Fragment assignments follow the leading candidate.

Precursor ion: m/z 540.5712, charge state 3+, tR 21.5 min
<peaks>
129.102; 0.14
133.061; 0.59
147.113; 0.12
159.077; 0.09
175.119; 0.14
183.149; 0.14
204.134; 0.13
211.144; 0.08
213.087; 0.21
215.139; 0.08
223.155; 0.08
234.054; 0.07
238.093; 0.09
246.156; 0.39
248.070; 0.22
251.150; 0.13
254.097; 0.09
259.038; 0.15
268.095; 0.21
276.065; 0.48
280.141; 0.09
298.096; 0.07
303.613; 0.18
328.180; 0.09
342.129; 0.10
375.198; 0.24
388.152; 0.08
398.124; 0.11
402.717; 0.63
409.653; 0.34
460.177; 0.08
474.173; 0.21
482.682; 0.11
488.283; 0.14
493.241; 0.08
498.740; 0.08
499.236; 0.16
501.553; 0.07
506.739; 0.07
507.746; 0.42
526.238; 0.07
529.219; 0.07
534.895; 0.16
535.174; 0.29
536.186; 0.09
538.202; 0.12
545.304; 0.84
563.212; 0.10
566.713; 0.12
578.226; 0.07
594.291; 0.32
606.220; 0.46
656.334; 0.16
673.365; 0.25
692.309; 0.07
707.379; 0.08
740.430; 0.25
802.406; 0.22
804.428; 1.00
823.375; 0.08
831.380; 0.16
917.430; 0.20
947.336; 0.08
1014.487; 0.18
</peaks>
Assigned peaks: 545.304: y5; 606.220: b5; 507.746: y9 2+; 246.156: y2; 409.653: b7 2+; 673.365: y6; 375.198: y3; 802.406: y7; 213.087: internal PD; 474.173: b8 2+; 268.095: b4 2+; 917.430: y8; 1014.487: y9; 303.613: b5 2+; 499.236: y9-NH3 2+; 534.895: precursor-NH3 3+; 656.334: y6-NH3; 175.119: y1; 488.283: y4; 566.713: b10 2+; 538.202: b9 2+; 398.124: b3; 342.129: internal PDE; 238.093: b2; 328.180: y6-H2O 2+; 947.336: b8; 498.740: y9-H2O 2+; 298.096: internal HC(+57.02); 578.226: a5
First choice: (+43.01)-GHC(+57.02)HAPDEQGLEAR (confidence 0.99)
Modifications: carbamylation on the N-terminus and carbamidomethylation on C3
Formula: C64H98N24O24S
Matched intensity: 49%
Bond coverage: 12 of 13
Protein's organism: Homo sapiens
Stretches of unproven order: G1-H2

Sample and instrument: Organism: Homo sapiens. Digest: trypsin. Fragmentation was carried out by HCD.